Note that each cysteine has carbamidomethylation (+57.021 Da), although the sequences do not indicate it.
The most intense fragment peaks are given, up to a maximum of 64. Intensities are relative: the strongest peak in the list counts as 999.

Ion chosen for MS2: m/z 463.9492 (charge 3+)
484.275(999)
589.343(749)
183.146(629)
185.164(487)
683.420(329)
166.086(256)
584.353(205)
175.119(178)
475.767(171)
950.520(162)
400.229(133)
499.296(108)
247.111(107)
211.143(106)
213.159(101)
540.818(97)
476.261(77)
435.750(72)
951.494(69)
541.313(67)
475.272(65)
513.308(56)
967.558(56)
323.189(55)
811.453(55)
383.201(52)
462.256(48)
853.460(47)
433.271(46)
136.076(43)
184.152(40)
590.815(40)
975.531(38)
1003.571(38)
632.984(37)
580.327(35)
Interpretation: VIPIPTNRPVQR, very high
PTMs: none; Molecular formula: C62H108N20O16; Mass error: +0.4 ppm; Precursor neutral mass: 1388.826 Da; Stretches of unproven order: V1-I2, T6-R8, P9-Q11
What each peak is: y8(2+) = 484.275, y10(2+) = 589.343, a2 = 185.164, y1 = 175.119, y8-17(2+) = 475.767, y8-17 = 950.520, y4 = 499.296, IP internal = 211.143, b2 = 213.159, y9(2+) = 540.818, y7(2+) = 435.750, y8-18(2+) = 475.272, y7-17 = 853.460

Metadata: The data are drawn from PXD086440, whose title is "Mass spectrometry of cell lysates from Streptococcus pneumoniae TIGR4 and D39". The study covers Streptococcus pneumoniae TIGR4 and Streptococcus pneumoniae D39. The sample: strain: D39; genotype: wild type; material: cell lysate; extract: size-exclusion fractions 4-5, >10 kDa, SDS-PAGE band. Proteolysis: trypsin. What were the spectra measured on? Q Exactive HF.